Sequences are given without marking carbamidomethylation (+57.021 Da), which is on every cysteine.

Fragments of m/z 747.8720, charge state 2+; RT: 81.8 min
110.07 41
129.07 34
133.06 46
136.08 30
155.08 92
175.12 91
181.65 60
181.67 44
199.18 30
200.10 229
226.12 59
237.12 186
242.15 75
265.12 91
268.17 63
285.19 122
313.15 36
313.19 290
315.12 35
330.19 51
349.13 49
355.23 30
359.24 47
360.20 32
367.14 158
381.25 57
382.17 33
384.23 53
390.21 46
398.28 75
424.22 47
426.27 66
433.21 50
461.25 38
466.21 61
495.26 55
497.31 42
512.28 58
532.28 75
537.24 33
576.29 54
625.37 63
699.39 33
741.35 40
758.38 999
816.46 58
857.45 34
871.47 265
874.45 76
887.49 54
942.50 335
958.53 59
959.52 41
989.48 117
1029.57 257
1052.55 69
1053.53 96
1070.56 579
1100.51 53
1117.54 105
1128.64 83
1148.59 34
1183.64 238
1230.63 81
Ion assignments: 175.12 [y1 +R]; 390.21 [y3 +SQ]; 576.29 [y4 +W]; 874.45 [y7 +QGL]; 989.48 [y8 +D]; 1117.54 [y9 +Q]; 1230.63 [y10 +L]; 265.12 [b2 +TY]; 1100.51 [y9-NH3]; 237.12 [a2]; 136.08 [imm(Y)]
ID: TYLQDQGLWSQR, probability 90%
Modifications: none; Elemental formula: C66H99N19O21; Calculated monoisotopic mass: 1493.7263 Da; Precursor error: +2.1 ppm; Bond coverage: 7 of 11; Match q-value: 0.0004; Stretches of unproven order: T1-Y2, Q6-L8, S10-Q11
Looks chimeric with: GAALIQAIPEATQGR (2+), giving 129.07 [b2]; 200.10 [b3]; 313.19 [b4]; 360.20 [y3]; 426.27 [b5]; 461.25 [y4]; 532.28 [y5]; 625.37 [b7]; 758.38 [y7]; 871.47 [y8]; 942.50 [y9]; 1070.56 [y10]; 1183.64 [y11]

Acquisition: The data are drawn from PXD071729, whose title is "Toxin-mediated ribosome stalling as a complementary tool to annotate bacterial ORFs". Species sampled: Mycobacterium tuberculosis H37Rv. Cleaved with trypsin. Measured on Orbitrap Eclipse.